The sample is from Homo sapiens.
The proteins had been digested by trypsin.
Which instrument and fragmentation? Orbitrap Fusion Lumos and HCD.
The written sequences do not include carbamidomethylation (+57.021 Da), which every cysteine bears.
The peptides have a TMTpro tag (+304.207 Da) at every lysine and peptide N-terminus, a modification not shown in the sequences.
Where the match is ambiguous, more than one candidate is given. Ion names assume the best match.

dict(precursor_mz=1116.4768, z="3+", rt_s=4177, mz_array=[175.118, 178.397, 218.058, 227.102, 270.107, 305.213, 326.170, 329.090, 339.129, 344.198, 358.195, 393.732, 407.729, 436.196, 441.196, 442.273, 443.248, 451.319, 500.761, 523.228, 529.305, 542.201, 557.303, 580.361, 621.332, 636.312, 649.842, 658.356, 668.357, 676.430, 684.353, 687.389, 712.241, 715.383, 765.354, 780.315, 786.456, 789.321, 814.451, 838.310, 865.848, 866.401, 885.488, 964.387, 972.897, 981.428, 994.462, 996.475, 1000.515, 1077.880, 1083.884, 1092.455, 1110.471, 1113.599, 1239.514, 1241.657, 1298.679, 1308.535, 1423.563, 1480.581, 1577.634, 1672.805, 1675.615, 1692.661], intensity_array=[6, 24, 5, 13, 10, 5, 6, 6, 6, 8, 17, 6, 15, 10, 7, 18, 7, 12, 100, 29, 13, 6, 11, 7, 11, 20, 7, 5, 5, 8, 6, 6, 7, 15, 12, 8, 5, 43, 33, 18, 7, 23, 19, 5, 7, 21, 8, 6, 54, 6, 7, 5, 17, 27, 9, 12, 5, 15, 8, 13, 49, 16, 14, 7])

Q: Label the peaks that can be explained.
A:
mz,ion
175.118,y(1)
436.196,y(3)
523.228,y(4)
636.312,y(5)
765.354,y(6)
866.401,y(7)
981.428,y(8)
1110.471,y(9)
1239.514,y(10)
1675.615,y(14)
838.310,y(14)²⁺
442.273,b(1)
529.305,b(2)
715.383,b(3)
358.195,b(3)²⁺
814.451,b(4)
407.729,b(4)²⁺
885.488,b(5)
443.248,b(5)²⁺
1000.515,b(6)
500.761,b(6)²⁺
1113.599,b(7)
557.303,b(7)²⁺
1241.657,b(8)
621.332,b(8)²⁺
1298.679,b(9)
649.842,b(9)²⁺
1672.805,b(12)
1092.455,y(9)-H2O
1308.535,y(11)-H3PO4
1423.563,y(12)-H3PO4
1480.581,y(13)-H3PO4
1577.634,y(14)-H3PO4
789.321,y(14)-H3PO4²⁺
1692.661,y(15)-H3PO4
687.389,a(3)
786.456,a(4)
218.058,internal-GC
270.107,internal-DPG
305.213,whole tag

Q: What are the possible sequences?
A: HSWVADIQGCVDPGDS(ph)EEDTELSCTR [very high]

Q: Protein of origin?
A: SH2B adapter protein 2 (SH2B2, O14492), residues 295 to 320.

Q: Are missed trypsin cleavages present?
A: No site was missed.

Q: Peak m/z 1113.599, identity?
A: The identity of the m/z 1113.599 peak is b(7): the first 7 residues (HSWVADI), charge 1+.